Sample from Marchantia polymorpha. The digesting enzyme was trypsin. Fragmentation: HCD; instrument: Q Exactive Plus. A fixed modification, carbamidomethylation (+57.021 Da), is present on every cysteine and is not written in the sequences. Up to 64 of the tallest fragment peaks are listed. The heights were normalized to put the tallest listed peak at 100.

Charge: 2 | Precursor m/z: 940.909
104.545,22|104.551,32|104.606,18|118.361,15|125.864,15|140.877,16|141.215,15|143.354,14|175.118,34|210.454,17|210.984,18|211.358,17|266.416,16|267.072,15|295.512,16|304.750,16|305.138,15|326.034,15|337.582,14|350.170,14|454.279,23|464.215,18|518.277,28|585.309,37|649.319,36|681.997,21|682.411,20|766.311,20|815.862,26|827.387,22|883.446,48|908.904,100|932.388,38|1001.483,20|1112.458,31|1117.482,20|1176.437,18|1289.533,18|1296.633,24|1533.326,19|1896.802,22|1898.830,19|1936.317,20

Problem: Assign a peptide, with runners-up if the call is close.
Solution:
* SVYNQLCHDDMPM(+15.99)VR 95%

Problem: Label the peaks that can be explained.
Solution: 175.118 y1, 350.170 b3, 454.279 y4-CH4SO, 464.215 b4, 518.277 y4, 649.319 y5, 766.311 y12(2+), 908.904 parent-CH4SO(2+), 932.388 parent-NH3(2+), 1112.458 y9-CH4SO, 1117.482 b9, 1176.437 y9, 1289.533 y10

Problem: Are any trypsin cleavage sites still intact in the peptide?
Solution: None were missed.

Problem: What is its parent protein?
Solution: Phosphatase PP2A regulatory subunit A/Splicing factor 3B subunit 1-like HEAT repeat domain-containing protein (AXG93_4019s1070, A0A176WKD2), residues 263 to 277; it is shared, with other genes numbering 1.